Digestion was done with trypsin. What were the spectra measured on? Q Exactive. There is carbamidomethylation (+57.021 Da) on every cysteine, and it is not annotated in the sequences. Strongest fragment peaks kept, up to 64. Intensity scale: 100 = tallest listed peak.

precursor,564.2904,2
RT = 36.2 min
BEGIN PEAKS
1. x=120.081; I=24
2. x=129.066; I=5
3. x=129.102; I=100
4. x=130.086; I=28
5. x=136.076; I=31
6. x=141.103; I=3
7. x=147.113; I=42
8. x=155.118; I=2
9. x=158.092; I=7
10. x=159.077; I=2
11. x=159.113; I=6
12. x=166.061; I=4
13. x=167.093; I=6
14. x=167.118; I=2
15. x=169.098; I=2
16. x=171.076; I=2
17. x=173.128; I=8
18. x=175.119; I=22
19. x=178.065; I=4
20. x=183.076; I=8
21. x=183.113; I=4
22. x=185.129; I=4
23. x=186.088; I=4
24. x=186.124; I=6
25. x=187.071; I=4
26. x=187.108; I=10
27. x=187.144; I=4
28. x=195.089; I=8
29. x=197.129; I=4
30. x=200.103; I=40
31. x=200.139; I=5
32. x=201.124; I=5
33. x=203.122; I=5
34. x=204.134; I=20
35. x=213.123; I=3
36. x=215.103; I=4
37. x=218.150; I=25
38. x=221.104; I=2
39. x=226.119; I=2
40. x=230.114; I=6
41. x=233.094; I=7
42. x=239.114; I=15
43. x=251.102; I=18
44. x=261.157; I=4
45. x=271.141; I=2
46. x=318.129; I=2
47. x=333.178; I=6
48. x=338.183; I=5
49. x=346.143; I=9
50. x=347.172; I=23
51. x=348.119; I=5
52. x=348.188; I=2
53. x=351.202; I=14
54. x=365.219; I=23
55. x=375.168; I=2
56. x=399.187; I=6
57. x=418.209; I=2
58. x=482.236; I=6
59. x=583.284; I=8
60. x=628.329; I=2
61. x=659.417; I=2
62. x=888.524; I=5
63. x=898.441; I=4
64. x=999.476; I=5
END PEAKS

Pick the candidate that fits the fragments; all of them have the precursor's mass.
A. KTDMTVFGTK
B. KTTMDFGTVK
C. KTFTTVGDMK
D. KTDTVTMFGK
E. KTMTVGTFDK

The answer is KTDTVTMFGK, option D. Matches among the b and y ions: 3 for A, 3 for B, 3 for C, 7 for D and 3 for E.

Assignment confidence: secure
Labelled peaks:
129.102: y1-H2O
147.113: y1
130.086: y1-NH3
120.081: F immonium
204.134: y2
351.202: y3
187.108: y2-NH3
583.284: y5
482.236: y4
186.124: y2-H2O
999.476: y9
898.441: y8
213.123: b2-NH3
318.129: internal TDT
628.329: b6-H2O